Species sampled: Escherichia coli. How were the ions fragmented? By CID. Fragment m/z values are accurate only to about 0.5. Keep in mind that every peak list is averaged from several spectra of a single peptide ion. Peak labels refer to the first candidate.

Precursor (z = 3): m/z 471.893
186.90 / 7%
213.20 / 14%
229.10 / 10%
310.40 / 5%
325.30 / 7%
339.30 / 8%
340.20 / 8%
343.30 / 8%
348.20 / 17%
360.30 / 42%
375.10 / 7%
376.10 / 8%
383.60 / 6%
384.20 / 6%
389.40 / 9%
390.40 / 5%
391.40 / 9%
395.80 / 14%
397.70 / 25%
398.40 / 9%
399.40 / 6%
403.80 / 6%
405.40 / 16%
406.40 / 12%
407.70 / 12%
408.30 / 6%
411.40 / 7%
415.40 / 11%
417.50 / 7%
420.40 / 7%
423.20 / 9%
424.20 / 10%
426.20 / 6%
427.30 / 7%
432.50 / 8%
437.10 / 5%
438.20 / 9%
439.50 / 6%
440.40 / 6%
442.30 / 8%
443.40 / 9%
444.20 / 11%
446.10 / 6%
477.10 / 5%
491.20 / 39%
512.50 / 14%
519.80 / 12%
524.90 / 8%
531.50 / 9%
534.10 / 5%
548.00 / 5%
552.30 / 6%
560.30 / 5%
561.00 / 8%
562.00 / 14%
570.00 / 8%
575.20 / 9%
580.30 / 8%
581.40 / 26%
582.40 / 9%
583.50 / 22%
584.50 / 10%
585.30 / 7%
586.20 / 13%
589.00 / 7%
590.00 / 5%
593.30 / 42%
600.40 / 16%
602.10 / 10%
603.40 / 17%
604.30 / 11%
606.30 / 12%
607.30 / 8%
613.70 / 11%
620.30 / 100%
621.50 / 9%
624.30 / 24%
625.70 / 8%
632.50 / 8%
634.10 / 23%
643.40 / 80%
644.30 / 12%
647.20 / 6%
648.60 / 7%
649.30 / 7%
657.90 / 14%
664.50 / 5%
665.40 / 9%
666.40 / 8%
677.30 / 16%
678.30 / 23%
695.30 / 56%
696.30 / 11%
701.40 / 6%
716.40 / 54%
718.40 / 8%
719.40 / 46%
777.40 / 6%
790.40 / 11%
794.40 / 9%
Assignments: 491.20: y4 | 620.30: y5 +E | 719.40: y6 +V | 360.30: y6++ | 790.40: y7 +A | 395.80: y7++ | 586.20: y10++ +FSF | 643.40: y11++ +N | 624.30: b6 | 695.30: b7 +A | 348.20: b7++ | 794.40: b8 +V | 397.70: b8++ | 519.80: b10++ +ED | 606.30: b6-H2O | 696.30: b7 isotope
First choice: GANFSFAVEDTQK
Est. probability: 0.99
Mods: none; Monoisotopic mass: 1412.6572 Da; Backbone bonds with an ion: 7 of 12; Protein: Alanine--tRNA ligase (alaS, P00957); Residues: 514-526; Taxon: Escherichia coli; Order not shown by the fragments: G1-A2, F4-F6, T11-K13